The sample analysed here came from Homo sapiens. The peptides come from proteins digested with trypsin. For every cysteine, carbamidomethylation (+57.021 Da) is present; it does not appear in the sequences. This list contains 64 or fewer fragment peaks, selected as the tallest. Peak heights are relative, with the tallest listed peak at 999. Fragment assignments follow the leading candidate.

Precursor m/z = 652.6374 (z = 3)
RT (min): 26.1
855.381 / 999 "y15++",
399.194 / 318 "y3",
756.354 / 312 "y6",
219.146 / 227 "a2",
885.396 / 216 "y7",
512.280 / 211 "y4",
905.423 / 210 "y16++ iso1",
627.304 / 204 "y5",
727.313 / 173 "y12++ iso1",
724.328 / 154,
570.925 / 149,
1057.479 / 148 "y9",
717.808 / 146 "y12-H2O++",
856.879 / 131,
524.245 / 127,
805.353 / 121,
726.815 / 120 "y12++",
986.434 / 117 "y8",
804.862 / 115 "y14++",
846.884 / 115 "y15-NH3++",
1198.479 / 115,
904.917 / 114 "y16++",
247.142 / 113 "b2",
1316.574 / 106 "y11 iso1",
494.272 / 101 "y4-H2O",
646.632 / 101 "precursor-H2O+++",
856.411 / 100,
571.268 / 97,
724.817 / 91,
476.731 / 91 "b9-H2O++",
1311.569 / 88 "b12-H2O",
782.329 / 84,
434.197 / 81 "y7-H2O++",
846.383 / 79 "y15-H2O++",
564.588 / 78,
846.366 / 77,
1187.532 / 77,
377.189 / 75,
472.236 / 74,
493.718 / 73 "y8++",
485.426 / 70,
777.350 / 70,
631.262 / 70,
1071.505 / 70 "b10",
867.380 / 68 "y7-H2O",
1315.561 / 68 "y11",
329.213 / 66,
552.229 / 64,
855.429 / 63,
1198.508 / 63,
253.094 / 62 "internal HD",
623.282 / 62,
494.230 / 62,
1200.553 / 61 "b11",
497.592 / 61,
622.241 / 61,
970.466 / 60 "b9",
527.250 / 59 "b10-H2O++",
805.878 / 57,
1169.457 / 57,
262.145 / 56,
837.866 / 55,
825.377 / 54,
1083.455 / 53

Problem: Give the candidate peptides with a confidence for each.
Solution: FVTGVHEEATEEDIHDK
Match probability: 99%
Also possible: none

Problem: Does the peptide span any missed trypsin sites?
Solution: No.